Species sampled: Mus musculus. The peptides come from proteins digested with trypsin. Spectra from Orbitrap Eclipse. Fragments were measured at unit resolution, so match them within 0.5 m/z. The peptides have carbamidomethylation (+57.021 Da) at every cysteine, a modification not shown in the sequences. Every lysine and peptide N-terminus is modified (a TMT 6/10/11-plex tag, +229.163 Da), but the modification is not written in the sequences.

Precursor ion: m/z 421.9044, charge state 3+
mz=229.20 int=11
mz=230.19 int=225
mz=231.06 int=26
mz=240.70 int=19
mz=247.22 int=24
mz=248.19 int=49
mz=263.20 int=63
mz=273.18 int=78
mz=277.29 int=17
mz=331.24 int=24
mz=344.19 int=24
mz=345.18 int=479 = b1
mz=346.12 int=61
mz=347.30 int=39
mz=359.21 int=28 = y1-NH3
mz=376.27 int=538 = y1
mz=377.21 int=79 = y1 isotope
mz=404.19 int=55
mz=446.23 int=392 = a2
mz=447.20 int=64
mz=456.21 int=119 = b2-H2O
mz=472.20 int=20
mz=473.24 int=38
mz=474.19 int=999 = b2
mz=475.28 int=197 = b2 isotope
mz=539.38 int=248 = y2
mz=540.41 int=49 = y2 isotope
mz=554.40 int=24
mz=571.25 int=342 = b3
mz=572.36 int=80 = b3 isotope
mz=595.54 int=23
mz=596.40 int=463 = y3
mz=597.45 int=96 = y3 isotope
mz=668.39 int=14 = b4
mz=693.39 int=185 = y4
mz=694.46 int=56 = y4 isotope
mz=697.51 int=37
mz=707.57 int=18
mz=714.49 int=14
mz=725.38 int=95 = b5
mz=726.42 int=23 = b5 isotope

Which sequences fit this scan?
DEPPGYK 99%

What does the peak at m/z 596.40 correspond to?
Identity of m/z 596.40: y3 - the last 3 residues (GYK), charge 1+.